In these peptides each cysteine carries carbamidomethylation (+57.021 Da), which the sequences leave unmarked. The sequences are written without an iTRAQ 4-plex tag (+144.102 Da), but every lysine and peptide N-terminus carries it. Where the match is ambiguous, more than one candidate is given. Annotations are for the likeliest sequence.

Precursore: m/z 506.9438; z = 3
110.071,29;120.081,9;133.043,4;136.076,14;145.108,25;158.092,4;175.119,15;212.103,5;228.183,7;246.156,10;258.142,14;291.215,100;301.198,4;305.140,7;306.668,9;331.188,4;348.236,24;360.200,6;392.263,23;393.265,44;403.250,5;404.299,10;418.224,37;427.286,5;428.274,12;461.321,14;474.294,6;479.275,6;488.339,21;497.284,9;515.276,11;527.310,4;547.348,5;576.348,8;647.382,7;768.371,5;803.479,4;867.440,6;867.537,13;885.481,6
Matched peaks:
y1 +K 291.215
y2 +G 348.236
y3 +L 461.321
y4 +D 576.348
y5 +A 647.382
b1 +C 305.140
b2 +I 418.224
b3 +P 515.276
immonium C(cam) 133.043
immonium Y 136.076
whole tag 145.108
Top candidate: CIPPPYADLGK 0.99
Molecular formula: C64[13C]6H111N15[15N]2O18S; Theoretical neutral mass: 1517.8156 Da; Error: -3.9 ppm; Residues the ladder does not order: P4-Y6

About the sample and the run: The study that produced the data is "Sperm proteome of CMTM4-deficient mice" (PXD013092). Source species: Mus musculus. Digestion: trypsin. Run on Q Exactive.